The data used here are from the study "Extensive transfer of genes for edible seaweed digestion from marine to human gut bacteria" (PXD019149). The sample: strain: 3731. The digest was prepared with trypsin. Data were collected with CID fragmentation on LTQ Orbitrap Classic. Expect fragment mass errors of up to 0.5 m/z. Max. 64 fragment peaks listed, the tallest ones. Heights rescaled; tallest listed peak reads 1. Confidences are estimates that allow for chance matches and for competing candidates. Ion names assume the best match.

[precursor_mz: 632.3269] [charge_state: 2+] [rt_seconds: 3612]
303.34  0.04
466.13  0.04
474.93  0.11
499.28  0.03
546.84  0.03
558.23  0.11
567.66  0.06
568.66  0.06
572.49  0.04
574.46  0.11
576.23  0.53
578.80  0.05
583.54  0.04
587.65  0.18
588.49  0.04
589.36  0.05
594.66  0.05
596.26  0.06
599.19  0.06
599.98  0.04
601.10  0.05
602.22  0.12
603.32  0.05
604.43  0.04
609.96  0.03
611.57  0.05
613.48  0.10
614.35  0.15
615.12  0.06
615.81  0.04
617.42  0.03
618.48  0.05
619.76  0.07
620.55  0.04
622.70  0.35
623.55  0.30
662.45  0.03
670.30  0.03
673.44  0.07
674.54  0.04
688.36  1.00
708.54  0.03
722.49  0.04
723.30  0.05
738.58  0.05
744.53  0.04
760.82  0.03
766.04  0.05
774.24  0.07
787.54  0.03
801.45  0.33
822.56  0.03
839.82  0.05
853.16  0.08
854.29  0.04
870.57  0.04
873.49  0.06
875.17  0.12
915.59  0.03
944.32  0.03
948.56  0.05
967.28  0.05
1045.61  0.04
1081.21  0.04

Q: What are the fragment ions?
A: 688.36 [y7], 801.45 [y8 +I], 576.23 [b5], 673.44 [b6 +P], 744.53 [b7 +A], 873.49 [b8 +E], 1045.61 [b10 +AT], 670.30 [y7-H2O], 558.23 [b5-H2O], 674.54 [b6 isotope]

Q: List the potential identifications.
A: YVSIIPAEATEA
Reliability: 0.99

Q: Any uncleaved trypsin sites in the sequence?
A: It has none.

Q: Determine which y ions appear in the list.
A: y7 and y8.

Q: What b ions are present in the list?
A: b5, b6, b7, b8 and b10.